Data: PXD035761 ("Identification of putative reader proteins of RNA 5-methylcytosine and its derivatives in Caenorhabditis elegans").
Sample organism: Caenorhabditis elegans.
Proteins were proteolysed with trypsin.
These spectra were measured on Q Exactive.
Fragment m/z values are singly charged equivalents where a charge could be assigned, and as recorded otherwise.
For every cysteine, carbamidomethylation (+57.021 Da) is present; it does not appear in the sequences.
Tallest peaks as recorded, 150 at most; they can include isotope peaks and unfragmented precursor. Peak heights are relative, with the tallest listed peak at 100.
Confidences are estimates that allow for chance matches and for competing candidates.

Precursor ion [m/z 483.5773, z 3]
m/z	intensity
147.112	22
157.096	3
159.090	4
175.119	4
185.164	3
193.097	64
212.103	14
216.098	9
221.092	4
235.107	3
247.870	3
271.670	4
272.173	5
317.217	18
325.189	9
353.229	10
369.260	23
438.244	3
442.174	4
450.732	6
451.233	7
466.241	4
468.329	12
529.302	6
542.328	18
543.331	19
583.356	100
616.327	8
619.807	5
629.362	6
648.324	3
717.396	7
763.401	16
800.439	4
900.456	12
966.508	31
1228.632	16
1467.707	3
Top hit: GYTNLHFSPDGLK, probability 99%
PTMs: none
Calculated mass: 1447.7096 Da
Share of listed intensity explained: 37%
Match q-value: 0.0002
Protein: WD_REPEATS_REGION domain-containing protein (tcab-1, Q8WQB4)
Protein's organism: Caenorhabditis elegans
Annotation: a(2) (193.097) | y(1) (147.112) | y(3) (317.217) | y(11) (1228.632) | y(7) (763.401) | y(8) (900.456) | y(6) (616.327) | y(8)²⁺ iso1 (451.233) | y(8)²⁺ (450.732) | y(5) (529.302) | internal TNLH (466.241) | b(2) (221.092)